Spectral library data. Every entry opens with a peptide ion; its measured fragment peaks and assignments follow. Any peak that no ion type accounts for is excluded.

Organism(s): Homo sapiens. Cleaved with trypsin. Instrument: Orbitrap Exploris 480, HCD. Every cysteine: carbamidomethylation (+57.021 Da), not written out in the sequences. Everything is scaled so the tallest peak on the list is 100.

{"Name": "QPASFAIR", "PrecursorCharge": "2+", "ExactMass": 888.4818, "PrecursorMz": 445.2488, "mz": [101.071,120.081,175.119,208.109,209.092,288.204,359.240,436.244,506.310,593.342,664.375], "int": [11,47,52,27,25,14,33,100,29,30,72], "label": ["a1","immonium F","y1","b2-H2O","b2-NH3","y2","y3","p-H2O^2","y4","y5","y6"]}
Conf.: confident, 99%

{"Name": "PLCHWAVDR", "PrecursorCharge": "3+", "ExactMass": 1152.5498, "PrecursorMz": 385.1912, "mz": [159.092,175.119,183.149,211.145,273.121,315.159,371.177,389.216,392.198,411.182,460.252,472.213,480.240,508.234,528.757,646.331,783.395], "int": [61,100,43,15,8,9,11,21,17,9,57,21,9,17,18,43,16], "label": ["immonium W","y1","a2","b2","y2-NH3","y5-NH3^2","b3","y3","y6^2","int(LCH)","y4","y7^2","a4","b4","y8^2","y5","y6"]}
Conf.: confident, 99%

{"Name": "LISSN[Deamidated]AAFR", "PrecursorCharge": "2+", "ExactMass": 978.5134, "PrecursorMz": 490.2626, "mz": [120.081,175.119,199.181,227.176,464.263,481.257,579.289,666.321,753.354,866.444], "int": [22,18,83,18,32,9,15,14,100,8], "label": ["immonium F","y1","a2","b2","y4","p-H2O^2","y5","y6","y7","y8"]}
Conf.: confident, 99%